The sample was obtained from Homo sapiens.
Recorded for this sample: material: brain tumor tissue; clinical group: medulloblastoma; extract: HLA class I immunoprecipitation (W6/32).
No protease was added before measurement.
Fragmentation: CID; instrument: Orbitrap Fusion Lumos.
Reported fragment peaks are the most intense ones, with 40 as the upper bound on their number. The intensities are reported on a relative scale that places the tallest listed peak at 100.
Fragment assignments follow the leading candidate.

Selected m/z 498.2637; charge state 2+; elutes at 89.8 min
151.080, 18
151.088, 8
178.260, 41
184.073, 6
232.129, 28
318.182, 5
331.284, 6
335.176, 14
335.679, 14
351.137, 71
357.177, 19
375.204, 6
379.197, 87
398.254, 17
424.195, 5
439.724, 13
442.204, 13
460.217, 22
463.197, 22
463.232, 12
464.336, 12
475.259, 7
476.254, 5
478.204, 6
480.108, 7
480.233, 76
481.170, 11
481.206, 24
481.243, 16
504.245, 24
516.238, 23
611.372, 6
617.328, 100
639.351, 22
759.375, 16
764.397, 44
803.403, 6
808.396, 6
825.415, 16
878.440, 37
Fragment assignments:
y2 232.13
y3 379.20
y5 639.35
y7 825.42
b4 357.18
b5 504.25
b6 617.33
b7 764.40
b8 878.44
y4-NH3 475.26
a5 476.25
internal-LFN 375.20
Putative peptide: AVADFLFNV
Confidence: 0.98
Modified residues: none
Formula: C48H70N10O13
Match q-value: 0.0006
Observed mass: 994.513 Da